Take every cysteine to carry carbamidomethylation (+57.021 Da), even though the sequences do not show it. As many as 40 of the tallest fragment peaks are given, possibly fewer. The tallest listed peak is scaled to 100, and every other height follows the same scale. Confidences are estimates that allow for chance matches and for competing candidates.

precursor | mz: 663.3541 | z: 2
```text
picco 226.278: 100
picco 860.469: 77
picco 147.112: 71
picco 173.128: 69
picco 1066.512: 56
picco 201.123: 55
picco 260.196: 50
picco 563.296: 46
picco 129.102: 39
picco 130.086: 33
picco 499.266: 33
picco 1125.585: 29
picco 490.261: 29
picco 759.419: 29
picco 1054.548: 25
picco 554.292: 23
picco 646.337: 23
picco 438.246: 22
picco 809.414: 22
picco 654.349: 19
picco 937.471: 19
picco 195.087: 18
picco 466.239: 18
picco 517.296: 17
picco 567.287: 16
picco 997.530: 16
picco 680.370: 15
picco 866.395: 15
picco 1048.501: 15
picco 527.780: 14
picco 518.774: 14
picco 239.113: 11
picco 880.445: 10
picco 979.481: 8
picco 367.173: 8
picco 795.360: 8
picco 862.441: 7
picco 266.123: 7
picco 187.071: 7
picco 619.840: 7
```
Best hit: SLAGHTIEAGEIK
Estimated confidence: high
Intensity explained: 88%
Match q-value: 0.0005
From protein: isoleucine--tRNA ligase (CHLRE_16g651750v5, A8J9F3)
Protein positions: 954-966
Protein's organism: Chlamydomonas reinhardtii
Observed mass: 1324.694 Da
Termini: one end was not made by the enzyme
Order not fixed by the main ion series: none
Fragment annotation: 129.102 [y1-H2O]; 130.086 [y1-NH3]; 147.112 [y1]; 173.128 [a2]; 187.071 [int(GE)]; 195.087 [int(GH)]; 201.123 [b2]; 239.113 [int(HT)]; 260.196 [y2]; 266.123 [int(AGH)]; 367.173 [int(AGHT)]; 438.246 [a5]; 466.239 [b5]; 490.261 [y9-H2O++]; 499.266 [y9++]; 517.296 [y5]; 518.774 [y10-H2O++]; 527.780 [y10++]; 554.292 [y11-H2O++]; 563.296 [y11++]; 567.287 [b6]; 619.840 [y12++]; 646.337 [y6]; 654.349 [prec-H2O++]; 680.370 [b7]; 759.419 [y7]; 809.414 [b8]; 860.469 [y8]; 862.441 [b9-H2O]; 880.445 [b9]; 937.471 [b10]; 997.530 [y9]; 1048.501 [b11-H2O]; 1054.548 [y10]; 1066.512 [b11]; 1125.585 [y11]

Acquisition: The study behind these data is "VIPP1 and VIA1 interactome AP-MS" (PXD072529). The study's record names Synechocystis sp. PCC 6803 and Chlamydomonas reinhardtii. Recorded for this sample: extract: co-immunoprecipitation eluate, in-gel trypsin digest. Digestion: trypsin. These are HCD spectra.